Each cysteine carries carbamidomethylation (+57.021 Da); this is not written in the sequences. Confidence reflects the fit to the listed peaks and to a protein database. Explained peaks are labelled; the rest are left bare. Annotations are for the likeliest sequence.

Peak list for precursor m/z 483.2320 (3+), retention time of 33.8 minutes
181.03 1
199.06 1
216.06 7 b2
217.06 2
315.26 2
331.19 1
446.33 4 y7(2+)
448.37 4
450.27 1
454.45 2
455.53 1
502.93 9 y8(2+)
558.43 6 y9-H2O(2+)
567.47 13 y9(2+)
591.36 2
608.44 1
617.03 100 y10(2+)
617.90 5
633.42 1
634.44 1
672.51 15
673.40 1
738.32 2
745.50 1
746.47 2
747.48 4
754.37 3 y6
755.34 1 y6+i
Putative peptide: SQVEIHYDQNSK
Match confidence: 99%
Theoretical neutral mass: 1446.6739 Da
Precursor error: +0.2 ppm
Intensity explained: 74%
Bond coverage: 5 of 11
Source protein: Methionine adenosyltransferase (metK, Q600K5)
Position in protein: 160-171
Taxon: Mesomycoplasma hyopneumoniae

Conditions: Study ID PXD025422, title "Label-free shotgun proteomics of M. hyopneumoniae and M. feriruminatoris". The study's record names Mesomycoplasma hyopneumoniae 232 and Mycoplasma feriruminatoris. Whole-proteome label-free shotgun comparison of a slow-growing mycoplasma (M. hyopneumoniae) and a fast-growing one (M. feriruminatoris) to study proteome features linked to growth rate. Cells of each species were grown in their own medium, lysed with urea or SDS buffer, with two biological replicates per condition and species. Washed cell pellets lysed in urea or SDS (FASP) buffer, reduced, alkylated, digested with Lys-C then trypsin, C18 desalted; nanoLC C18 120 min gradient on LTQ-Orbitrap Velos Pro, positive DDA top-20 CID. Recorded for this sample: strain: 232; material: cells; medium: Hayflick medium without glucose with 0.5% sodium pyruvate; time: 48 h growth. Digestion enzyme: trypsin. Acquisition: CID on LTQ Orbitrap Velos. Fragment tolerance: 0.5 m/z.